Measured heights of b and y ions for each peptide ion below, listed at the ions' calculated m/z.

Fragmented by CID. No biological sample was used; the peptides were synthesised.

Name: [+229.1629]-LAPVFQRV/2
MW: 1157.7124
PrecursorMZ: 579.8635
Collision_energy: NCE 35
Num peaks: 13
274.19 2 y2
343.25 63 b1
402.25 3 y3
414.29 74 b2
511.34 4 b3
521.32 84 b7^2+
549.31 9 y4
610.41 67 b4
648.38 3 y5
745.44 100 y6
757.48 37 b5
816.47 75 y7
885.54 24 b6

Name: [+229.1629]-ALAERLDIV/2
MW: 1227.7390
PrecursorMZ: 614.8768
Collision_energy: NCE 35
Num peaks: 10
301.21 3 b1
385.74 6 b5^2+
414.29 4 b2
442.28 2 b6^2+
485.33 5 b3
499.80 100 b7^2+
556.34 13 b8^2+
744.43 1 y6
815.46 3 y7
928.55 4 y8

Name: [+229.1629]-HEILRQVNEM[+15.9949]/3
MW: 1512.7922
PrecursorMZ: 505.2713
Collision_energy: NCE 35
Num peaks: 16
166.05 10 y1
248.64 3 b2^2+
295.10 7 y2
305.18 9 b3^2+
361.72 6 b4^2+
367.23 2 b1
409.14 14 y3
439.77 18 b5^2+
453.23 1 y7^2+
553.34 60 b7^2+
609.36 6 b3
610.36 100 b8^2+
636.27 3 y5
674.88 96 b9^2+
792.37 3 y6
905.45 4 y7

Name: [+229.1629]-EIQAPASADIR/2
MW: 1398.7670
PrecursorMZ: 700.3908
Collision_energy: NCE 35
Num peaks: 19
288.20 65 y2
359.21 30 b1
403.23 1 y3
472.30 20 b2
474.27 2 y4
561.30 6 y5
600.36 44 b3
632.34 3 y6
671.39 62 b4
729.39 42 y7
768.45 2 b5
800.43 22 y8
839.48 12 b6
926.51 7 b7
928.48 18 y9
997.55 6 b8
1041.57 30 y10
1112.58 100 b9
1225.66 14 b10

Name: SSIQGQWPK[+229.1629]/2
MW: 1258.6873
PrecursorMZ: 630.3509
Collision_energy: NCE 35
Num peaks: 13
288.16 1 b3
376.28 12 y1
416.21 5 b4
473.24 100 b5
486.78 15 y6^2+
543.32 12 y7^2+
586.83 5 y8^2+
601.29 20 b6
659.41 40 y3
787.47 45 y4
844.49 17 y5
884.43 4 b8
972.55 2 y6

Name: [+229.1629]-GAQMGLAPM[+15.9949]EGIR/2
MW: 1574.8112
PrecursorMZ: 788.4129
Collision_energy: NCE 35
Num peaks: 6
345.22 33 y3
486.29 33 b3
617.33 33 b4
674.35 33 b5
718.36 33 y6
858.47 100 b7